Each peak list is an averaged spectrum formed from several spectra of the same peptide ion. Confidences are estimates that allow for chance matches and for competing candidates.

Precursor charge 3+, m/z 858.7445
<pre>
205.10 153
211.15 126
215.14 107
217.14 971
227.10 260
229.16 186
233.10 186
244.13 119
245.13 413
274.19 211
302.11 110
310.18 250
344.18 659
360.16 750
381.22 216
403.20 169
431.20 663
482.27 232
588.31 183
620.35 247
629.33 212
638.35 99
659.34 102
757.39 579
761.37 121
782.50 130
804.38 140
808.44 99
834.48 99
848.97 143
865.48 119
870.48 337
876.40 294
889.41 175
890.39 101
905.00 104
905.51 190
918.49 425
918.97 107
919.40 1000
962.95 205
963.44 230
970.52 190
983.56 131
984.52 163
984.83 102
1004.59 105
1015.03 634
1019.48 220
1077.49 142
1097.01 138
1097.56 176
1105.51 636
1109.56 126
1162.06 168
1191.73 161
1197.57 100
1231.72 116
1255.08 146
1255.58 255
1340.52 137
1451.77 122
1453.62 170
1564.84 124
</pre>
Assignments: 310.18 -> y_2; 381.22 -> y_3; 482.27 -> y_4; 629.33 -> y_5; 757.39 -> y_7; 870.48 -> y_8; 983.56 -> y_9; 245.13 -> b_2; 360.16 -> b_3; 431.20 -> b_4; 1105.51 -> b_10-H2O; 217.14 -> a_2; 403.20 -> a_4
Plausible peptides:
* MLDAIGDLFM(ox)C(cam)GHNIIGAFTAYK, 99%
PTMs: oxidation on M10 and carbamidomethylation on C11
Chemical formula: C115H176N28O33S3
Explained intensity: 36%
Source protein: UDP-3-O-acyl-N-acetylglucosamine deacetylase (lpxC, P0A725)
Residues: 240-262

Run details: Species: Escherichia coli. The peptide ions were fragmented by HCD.